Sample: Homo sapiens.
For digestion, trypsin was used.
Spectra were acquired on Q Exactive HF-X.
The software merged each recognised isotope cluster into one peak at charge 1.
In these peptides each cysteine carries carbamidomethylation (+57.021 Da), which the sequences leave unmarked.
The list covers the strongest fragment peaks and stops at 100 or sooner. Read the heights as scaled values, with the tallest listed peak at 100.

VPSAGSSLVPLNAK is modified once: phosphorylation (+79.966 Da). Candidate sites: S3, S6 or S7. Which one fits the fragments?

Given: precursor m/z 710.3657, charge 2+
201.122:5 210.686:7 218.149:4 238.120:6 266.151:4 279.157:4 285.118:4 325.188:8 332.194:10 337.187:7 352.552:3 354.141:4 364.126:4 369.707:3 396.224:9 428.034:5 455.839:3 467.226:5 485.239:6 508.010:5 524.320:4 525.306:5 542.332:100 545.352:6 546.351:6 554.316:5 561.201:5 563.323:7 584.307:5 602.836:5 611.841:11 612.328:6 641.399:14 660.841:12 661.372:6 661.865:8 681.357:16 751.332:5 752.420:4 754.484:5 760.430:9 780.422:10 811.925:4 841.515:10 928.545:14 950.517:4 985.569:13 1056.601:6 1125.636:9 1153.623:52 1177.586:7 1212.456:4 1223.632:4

y9 at 928.545, y10 at 985.569 and y11 at 1056.601 can be explained by S3 but not by S6. Looking at y8 at 841.515, y9 at 928.545 and y10 at 985.569, the match is with S3, not with S7. S3 is the modified position, so the peptide reads VPS[Phospho]AGSSLVPLNAK.

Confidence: confident
Peak identities: 542.332 y5, 681.357 b8-H3PO4, 928.545 y9, 641.399 y6, 985.569 y10, 660.841 y13(2+), 611.841 y13-H3PO4(2+), 780.422 b9-H3PO4, 841.515 y8, 332.194 y3, 1125.636 y12-H3PO4, 396.224 int(PLNA), 325.188 int(PLN), 563.323 y12-H3PO4(2+), 337.187 b4-H3PO4, 1056.601 y11, 661.372 parent-H3PO4(2+), 525.306 y5-NH3, 201.122 y2-NH3, 561.201 b6-H2O, 754.484 y7, 364.126 b3, 218.149 y2, 266.151 b3-H3PO4